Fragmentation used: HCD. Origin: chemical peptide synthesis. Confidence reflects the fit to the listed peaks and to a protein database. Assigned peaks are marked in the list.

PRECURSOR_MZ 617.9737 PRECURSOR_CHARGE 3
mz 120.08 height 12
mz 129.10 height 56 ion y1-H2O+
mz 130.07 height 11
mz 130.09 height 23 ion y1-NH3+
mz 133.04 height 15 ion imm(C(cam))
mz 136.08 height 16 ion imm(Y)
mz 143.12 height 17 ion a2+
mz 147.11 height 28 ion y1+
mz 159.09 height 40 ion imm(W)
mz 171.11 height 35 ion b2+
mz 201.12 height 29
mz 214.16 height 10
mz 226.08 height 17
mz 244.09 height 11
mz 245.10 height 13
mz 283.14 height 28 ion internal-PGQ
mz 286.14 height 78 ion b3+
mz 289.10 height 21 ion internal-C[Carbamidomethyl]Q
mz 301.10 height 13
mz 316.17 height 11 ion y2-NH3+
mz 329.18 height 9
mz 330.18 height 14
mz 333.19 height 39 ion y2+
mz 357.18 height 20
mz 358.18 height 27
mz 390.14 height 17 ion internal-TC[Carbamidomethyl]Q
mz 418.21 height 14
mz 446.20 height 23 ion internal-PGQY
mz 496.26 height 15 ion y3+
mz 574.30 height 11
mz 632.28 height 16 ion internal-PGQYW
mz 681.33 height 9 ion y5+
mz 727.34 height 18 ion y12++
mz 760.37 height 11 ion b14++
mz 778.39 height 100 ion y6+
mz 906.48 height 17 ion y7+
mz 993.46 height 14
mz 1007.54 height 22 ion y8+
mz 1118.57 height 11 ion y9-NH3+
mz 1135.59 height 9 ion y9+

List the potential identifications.
LGDLGTC[Carbamidomethyl]QTKPGQYWK
Est. probability: 99%